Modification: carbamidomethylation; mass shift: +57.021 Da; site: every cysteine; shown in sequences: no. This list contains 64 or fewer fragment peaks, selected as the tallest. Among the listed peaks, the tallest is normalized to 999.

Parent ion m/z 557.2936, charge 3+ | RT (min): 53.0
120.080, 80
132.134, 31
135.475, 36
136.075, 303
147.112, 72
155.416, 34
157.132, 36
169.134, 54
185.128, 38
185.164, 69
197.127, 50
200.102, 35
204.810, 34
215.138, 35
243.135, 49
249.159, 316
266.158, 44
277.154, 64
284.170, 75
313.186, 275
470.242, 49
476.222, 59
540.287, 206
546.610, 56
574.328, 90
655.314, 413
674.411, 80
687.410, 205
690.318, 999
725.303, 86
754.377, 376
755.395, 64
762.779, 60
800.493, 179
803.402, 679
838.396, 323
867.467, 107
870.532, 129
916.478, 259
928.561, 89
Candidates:
1) RGDFVDILVDGAQHK - 99%
Formula: C73H116N22O23; Calculated mass: 1668.8584 Da; Precursor error: +0.4 ppm; Bond coverage: 8 of 14; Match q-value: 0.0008; Neutral mass: 1668.859 Da; Residues the ladder does not order: R1-F4, V5-D6, G11-Q13
Ion assignments: {"imm(F)": 120.080, "y1": 147.112, "int. AQ": 200.102, "y2-18": 266.158, "y2": 284.170, "b4": 476.222, "y5": 540.287, "y6": 655.314, "b6": 690.318, "y7": 754.377, "b7": 803.402, "y8": 867.467, "b8": 916.478}

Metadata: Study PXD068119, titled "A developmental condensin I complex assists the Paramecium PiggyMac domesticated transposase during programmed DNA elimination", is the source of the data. The analysed material came from Paramecium tetraurelia. Peptides were generated by digestion with trypsin. The spectra were recorded on timsTOF Pro 2.